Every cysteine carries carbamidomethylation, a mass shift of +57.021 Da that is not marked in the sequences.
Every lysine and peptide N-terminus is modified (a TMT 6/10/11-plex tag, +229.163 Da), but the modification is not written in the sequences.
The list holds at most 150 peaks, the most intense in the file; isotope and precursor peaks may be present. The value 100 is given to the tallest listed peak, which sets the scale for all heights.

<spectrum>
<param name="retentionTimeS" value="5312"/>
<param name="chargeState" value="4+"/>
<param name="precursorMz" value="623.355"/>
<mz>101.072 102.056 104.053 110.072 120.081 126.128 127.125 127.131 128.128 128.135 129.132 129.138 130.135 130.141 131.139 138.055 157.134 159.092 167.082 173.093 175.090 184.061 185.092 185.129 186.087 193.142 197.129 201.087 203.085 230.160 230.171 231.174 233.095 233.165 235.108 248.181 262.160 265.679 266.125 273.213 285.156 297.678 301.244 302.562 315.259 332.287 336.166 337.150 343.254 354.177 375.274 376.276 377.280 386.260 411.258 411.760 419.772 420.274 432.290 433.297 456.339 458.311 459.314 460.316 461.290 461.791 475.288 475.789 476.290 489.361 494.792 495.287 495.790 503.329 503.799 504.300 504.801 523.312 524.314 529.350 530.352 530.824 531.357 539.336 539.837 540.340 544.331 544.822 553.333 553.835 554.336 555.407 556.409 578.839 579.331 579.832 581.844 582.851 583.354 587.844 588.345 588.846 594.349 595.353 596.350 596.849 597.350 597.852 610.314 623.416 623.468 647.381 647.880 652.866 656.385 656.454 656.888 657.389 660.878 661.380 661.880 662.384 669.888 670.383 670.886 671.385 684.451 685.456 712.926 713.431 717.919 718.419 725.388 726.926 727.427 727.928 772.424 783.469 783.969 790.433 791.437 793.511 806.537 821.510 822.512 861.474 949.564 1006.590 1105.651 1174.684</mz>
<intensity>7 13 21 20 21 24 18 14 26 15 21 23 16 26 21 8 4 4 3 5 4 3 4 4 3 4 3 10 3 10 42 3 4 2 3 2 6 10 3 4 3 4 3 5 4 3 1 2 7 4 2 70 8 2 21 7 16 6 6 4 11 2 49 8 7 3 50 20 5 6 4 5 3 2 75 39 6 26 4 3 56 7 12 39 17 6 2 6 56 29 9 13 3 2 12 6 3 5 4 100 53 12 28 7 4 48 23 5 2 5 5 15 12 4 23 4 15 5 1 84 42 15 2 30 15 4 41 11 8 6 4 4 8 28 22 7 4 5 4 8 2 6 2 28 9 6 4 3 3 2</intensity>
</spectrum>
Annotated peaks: 587.84 b9-H2O^2+ | 661.38 b10-H2O^2+ | 503.80 b7^2+ | 376.28 y1 | 553.33 b8^2+ | 530.35 y3-CH4SO | 588.35 b9-H2O^2+ isotope | 475.29 b6^2+ | 459.31 y2-CH4SO | 596.85 b9^2+ | 661.88 b10-H2O^2+ isotope | 230.17 intact tag | 684.45 b4 | 504.30 b7^2+ isotope | 670.38 b10^2+ | 553.84 b8^2+ isotope | 726.93 b11^2+ | 594.35 y3 | 821.51 b5 | 130.14 tag reporter | 523.31 y2 | 128.13 tag reporter | 126.13 tag reporter | 597.35 b9^2+ isotope | 129.14 tag reporter | 727.43 b11^2+ isotope | 411.26 b5^2+ | 104.05 Imm-M | 120.08 Imm-F | 131.14 tag reporter | 129.13 tag reporter | 110.07 Imm-H | 475.79 b6^2+ isotope | 127.13 tag reporter | 130.14 tag reporter | 662.38 b10-H2O^2+ 2nd isotope | 670.89 b10^2+ isotope | 128.14 tag reporter | 127.13 tag reporter | 102.06 Imm-E | 555.41 b3 | 531.36 y3-CH4SO isotope | 588.85 b9-H2O^2+ 2nd isotope | 456.34 b2 | 685.46 b4 isotope | 230.16 y2-CH4SO^2+ | 201.09 AE internal | 265.68 y3-CH4SO^2+ | 822.51 b5 isotope | 554.34 b8^2+ 2nd isotope | 790.43 y5-CH4SO | 460.32 y2-CH4SO isotope | 377.28 y1 isotope | 725.39 y4 | 727.93 b11^2+ 2nd isotope | 411.76 b5^2+ isotope | 343.25 b1 | 595.35 y3 isotope | 101.07 Imm-Q | 793.51 a5 | 504.80 b7^2+ 2nd isotope | 861.47 y6-CH4SO | 544.82 b8-NH3^2+ | 262.16 y2^2+ | 597.85 b9^2+ 2nd isotope | 173.09 AE-CO internal | 783.47 b12^2+ | 495.29 b7-NH3^2+ | 476.29 b6^2+ 2nd isotope | 524.31 y2 isotope | 185.13 LA internal | 656.45 a4 | 783.97 b12^2+ isotope | 949.56 b6 | 315.26 a1 | 175.09 MA-CO internal | 718.42 b11-NH3^2+ | 157.13 LA-CO internal | 297.68 y3^2+ | 671.39 b10^2+ 2nd isotope | 717.92 b11-H2O^2+ | 494.79 b7-H2O^2+ | 1105.65 b8 | 1006.59 b7 | 556.41 b3 isotope | 495.79 b7-NH3^2+ isotope | 203.09 MA internal | 285.16 QGV internal | 235.11 SF internal | 186.09 QG internal | 231.17 intact tag isotope | 266.13 HQ internal | 544.33 b8-H2O^2+ | 791.44 y5-CH4SO isotope | 1174.68 b9-H2O
Proposed peptide: LLVEHQGVSFLLAEMAM(ox)K
Confidence: 99%
Molecular formula: C107[13C]8H190N24[15N]2O30S2
Monoisotopic mass: 2489.3792 Da
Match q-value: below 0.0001
Source protein: Medium-chain specific acyl-CoA dehydrogenase, mitochondrial (Acadm, P45952)
Taxon: Mus musculus

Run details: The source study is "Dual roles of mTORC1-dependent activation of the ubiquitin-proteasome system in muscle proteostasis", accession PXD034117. Sample: Mus musculus. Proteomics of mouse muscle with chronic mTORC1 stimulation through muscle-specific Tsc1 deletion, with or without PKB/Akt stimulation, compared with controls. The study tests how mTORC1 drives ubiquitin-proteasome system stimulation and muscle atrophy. The digest was prepared with trypsin. Acquired on Q Exactive HF.